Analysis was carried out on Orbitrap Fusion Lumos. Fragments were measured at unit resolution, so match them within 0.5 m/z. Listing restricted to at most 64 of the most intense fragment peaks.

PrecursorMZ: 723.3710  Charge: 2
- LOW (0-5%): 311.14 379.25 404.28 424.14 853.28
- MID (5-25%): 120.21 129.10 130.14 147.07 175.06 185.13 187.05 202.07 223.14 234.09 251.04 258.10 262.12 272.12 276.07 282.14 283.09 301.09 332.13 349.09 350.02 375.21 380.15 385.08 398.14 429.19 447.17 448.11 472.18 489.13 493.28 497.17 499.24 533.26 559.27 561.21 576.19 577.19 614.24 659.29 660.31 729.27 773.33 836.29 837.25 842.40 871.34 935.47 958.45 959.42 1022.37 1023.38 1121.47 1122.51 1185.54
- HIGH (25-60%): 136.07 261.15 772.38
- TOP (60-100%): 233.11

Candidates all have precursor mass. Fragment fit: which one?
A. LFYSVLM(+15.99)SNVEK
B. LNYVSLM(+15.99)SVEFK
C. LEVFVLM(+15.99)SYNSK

A fits best. Compare the matched b and y ions: 11 for A, 4 for B and 4 for C.

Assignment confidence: 0.99
Explained peaks: 233.11 a2 | 261.15 b2 | 136.07 Y immonium | 836.29 y7 | 576.19 y5 | 1022.37 y9 | 489.13 y4 | 1185.54 y10 | 577.19 y5 M+1 | 493.28 b4-H2O | 837.25 y7 M+1 | 935.47 y8 | 129.10 y1-H2O | 276.07 y2 | 147.07 y1 | 1023.38 y9 M+1 | 258.10 y2-H2O | 842.40 a7 | 375.21 y3 | 559.27 y5-NH3 | 472.18 y4-NH3 | 424.14 b3 | 853.28 b7-NH3